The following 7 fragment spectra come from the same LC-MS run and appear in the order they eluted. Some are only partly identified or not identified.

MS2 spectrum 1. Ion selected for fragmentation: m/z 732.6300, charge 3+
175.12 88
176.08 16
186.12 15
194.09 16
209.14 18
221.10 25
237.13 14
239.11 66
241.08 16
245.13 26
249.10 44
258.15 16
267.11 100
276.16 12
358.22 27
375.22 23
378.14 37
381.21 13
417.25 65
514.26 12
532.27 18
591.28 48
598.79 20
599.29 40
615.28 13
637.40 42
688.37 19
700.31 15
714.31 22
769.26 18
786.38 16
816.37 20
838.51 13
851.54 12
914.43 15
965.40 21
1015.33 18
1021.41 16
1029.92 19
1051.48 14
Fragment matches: 175.12 -> y1 +R; 417.25 -> y3 +LE; 532.27 -> y4 +D; 688.37 -> y5 +R; 591.28 -> y9++; 714.31 -> y11++ +MD; 965.40 -> y15++; 267.11 -> b2 +HE; 769.26 -> b6; 1015.33 -> b8 +MD; 514.26 -> y4-H2O; 786.38 -> y6-NH3; 914.43 -> y7-NH3; 249.10 -> b2-H2O; 378.14 -> b3-H2O; 239.11 -> a2
Best hit: HEEEEDMDSYQDRDLER, 99%
Molecular formula: C87H130N26O39S | Calculated mass: 2194.8709 Da | Explained intensity: 57% | Bond coverage: 7 of 16 | Source protein: Kinesin-like protein KIF13B (KIF13B, Q9NQT8) | Observed mass: 2194.868 Da

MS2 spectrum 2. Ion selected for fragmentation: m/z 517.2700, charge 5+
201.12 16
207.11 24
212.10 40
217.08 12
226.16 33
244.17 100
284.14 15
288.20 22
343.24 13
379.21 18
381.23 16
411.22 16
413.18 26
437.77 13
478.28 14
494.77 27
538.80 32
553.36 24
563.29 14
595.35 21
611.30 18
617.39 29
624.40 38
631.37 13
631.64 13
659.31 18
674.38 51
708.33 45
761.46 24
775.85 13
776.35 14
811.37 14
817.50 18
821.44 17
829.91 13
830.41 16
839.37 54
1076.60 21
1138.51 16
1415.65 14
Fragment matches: 288.20 -> y2 +LR; 553.36 -> y4 +HK; 624.40 -> y5 +A; 761.46 -> y6 +H; 381.23 -> y6++; 437.77 -> y7++ +L; 1076.60 -> y9 +SD; 538.80 -> y9++; 595.35 -> y10++ +L; 674.38 -> y12++ +SA; 379.21 -> b4; 478.28 -> b5 +V; 708.33 -> b7 +DD; 839.37 -> b8 +M; 201.12 -> internal LS
Best hit: AVAHVDDMPN(+0.98)ALSALSDLHAHKLR, 90%; else AVAHVDDMPNALSALSDLHAHKLR selected as M+1, 10%
Molecular formula: C111H180N34O35S | Calculated mass: 2581.3071 Da | Explained intensity: 43% | Bond coverage: 12 of 23 | Source protein: Hemoglobin subunit alpha (HBA1, P69905) | Observed mass: 2581.314 Da

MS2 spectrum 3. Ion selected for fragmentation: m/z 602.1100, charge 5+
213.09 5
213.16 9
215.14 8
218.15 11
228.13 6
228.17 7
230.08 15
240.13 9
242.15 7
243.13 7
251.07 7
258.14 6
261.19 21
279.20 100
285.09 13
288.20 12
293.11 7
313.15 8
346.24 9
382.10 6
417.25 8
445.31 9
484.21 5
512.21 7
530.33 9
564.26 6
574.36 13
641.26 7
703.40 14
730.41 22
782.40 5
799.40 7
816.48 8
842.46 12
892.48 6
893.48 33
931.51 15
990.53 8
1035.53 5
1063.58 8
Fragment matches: 218.15 -> y2 +AK; 346.24 -> y3 +K; 445.31 -> y4 +V; 574.36 -> y5 +E; 703.40 -> y6 +E; 816.48 -> y7 +L; 931.51 -> y8 +D; 893.48 -> y15-H2O++; 512.21 -> b4-NH3; 641.26 -> b5-NH3; 564.26 -> b9-H2O++
Best hit: WDNLEKETEGLRQEMSKDLEEVKAK selected as M+1, 90%
Molecular formula: C128H209N35O46S | Calculated mass: 3004.4812 Da | Explained intensity: 27% | Bond coverage: 7 of 24 | Source protein: Apolipoprotein A-I (APOA1, P02647) | Observed mass: 3005.514 Da (M+1 peak)

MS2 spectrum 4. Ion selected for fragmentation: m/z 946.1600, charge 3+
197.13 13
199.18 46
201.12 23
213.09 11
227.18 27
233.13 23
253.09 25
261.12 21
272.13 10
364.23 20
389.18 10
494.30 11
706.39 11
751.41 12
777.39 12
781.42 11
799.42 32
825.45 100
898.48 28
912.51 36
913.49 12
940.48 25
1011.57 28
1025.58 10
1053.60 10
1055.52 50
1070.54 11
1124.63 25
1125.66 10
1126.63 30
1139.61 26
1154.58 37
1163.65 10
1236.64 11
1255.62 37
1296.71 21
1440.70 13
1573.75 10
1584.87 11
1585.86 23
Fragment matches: 197.13 -> y3++ +FVK; 494.30 -> y4 +T; 825.45 -> y7 +PYA; 940.48 -> y8 +D; 1055.52 -> y9 +D; 1154.58 -> y10 +V; 1255.62 -> y11 +T; 1440.70 -> y13 +GQ; 227.18 -> b2 +IL; 799.42 -> b7; 912.51 -> b8 +I; 1025.58 -> b9 +L; 1296.71 -> b12 +VGD; 781.42 -> b7-H2O; 199.18 -> a2; 201.12 -> internal TV; 213.09 -> internal DP; 233.13 -> internal PY-CO; 261.12 -> internal PY; 272.13 -> internal VGD
Best hit: ILEEGKEILVGDVGQTVDDPYATFVK selected as M+1, 90%
Molecular formula: C128H203N29O43 | Calculated mass: 2834.4590 Da | Explained intensity: 63% | Bond coverage: 13 of 25 | Source protein: Cofilin-1 (CFL1, P23528) | Observed mass: 2835.458 Da (M+1 peak)

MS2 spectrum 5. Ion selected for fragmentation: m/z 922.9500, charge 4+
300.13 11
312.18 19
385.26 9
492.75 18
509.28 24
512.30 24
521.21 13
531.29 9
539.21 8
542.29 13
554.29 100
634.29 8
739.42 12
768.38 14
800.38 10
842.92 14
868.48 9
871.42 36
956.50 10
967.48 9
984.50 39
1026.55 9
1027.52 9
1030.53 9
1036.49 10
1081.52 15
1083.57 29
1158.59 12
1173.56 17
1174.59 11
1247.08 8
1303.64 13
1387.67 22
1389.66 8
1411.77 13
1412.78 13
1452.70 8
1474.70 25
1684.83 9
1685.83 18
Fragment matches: 312.18 -> y2 +HR; 512.30 -> y4 +TV; 739.42 -> y6 +NI; 1030.53 -> y8 +YQ; 1158.59 -> y9 +Q; 1387.67 -> y12 +GGD; 1474.70 -> y13 +S; 1684.83 -> y15 +PL; 842.92 -> y15++; 1247.08 -> y23++; 800.38 -> b7; 871.42 -> b8 +A; 984.50 -> b9 +L; 492.75 -> b9++; 1083.57 -> b10 +V; 542.29 -> b10++; 967.48 -> b9-NH3; 1685.83 -> y15 isotope
Best hit: AENKDEIALVLFGTDGTDN(+0.98)PLSGGDQYQNITVHR, 60%; else AENKDEIALVLFGTDGTDNPLSGGDQYQNITVHR selected as M+1, 30%
Source protein: X-ray repair cross-complementing protein 5 (XRCC5, P13010) | Observed mass: 3687.771 Da

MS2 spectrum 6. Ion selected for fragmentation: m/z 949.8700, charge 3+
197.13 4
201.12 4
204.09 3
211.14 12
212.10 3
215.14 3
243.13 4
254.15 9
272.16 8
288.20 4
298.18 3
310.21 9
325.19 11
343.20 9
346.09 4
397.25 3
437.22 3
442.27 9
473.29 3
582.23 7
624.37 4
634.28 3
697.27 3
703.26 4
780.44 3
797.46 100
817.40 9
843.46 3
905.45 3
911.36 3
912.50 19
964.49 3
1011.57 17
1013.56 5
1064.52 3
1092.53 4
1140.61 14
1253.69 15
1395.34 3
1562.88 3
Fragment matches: 473.29 -> y4; 797.46 -> y7 +PNI; 912.50 -> y8 +D; 1011.57 -> y9 +V; 1140.61 -> y10 +E; 1253.69 -> y11 +L; 1562.88 -> y14 +PLV; 272.16 -> b3 +GIT; 343.20 -> b4 +A; 442.27 -> b5 +V; 780.44 -> y7-NH3; 254.15 -> b3-H2O; 325.19 -> b4-H2O; 624.37 -> b7-H2O; 197.13 -> internal IT-H2O; 201.12 -> internal VT; 211.14 -> internal PL; 212.10 -> internal PN; 215.14 -> internal IT; 243.13 -> internal LE; 298.18 -> internal LSP; 310.21 -> internal PLV; 397.25 -> internal SPLV
Best hit: GITAVTVN(+0.98)QSLLSPLVLEVDPNIQAVR, 45%; else GITAVTVNQ(+0.98)SLLSPLVLEVDPNIQAVR, 25%; else GITAVTVNQSLLSPLVLEVDPNIQAVR selected as M+1, 20%
Source protein: Keratin, type II cytoskeletal 8 (KRT8, P05787) | Observed mass: 2846.588 Da

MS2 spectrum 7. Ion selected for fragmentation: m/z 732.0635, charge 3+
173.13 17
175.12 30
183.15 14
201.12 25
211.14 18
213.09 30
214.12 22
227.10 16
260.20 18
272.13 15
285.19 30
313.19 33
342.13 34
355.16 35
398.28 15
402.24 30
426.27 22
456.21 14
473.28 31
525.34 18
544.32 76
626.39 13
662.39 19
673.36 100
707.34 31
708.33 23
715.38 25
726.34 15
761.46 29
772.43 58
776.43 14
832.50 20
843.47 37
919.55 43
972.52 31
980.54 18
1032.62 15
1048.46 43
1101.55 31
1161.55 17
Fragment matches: 175.12 -> y1 +R; 402.24 -> y3 +IN; 473.28 -> y4 +A; 544.32 -> y5 +A; 673.36 -> y6 +E; 772.43 -> y7 +V; 843.47 -> y8 +A; 972.52 -> y9 +E; 1101.55 -> y10 +E; 214.12 -> b3 +GVG; 313.19 -> b4 +V; 426.27 -> b5 +I; 525.34 -> b6 +V; 626.39 -> b7 +T; 980.54 -> b10 +PEQ; 272.13 -> y2-NH3; 285.19 -> a4; 398.28 -> a5; 173.13 -> internal VT-CO; 201.12 -> internal VT; 227.10 -> internal PE; 355.16 -> internal PEQ; 456.21 -> internal TPEQ
Best hit: GVGVIVTPEQIEEAVEAAINR, 99%
Molecular formula: C95H160N26O33 | Calculated mass: 2193.1641 Da | Explained intensity: 64% | Bond coverage: 15 of 20 | Source protein: Glutamine--tRNA ligase (QARS1, P47897) | Observed mass: 2193.169 Da

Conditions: The sample analysed here came from Homo sapiens. Sample details: material: colon mucosa biopsy (sigmoid); clinical group: ulcerative colitis (non-inflamed tissue); method: nanoLC C18, Q Exactive Plus, positive DDA, label-free. Method used for fragmentation: HCD.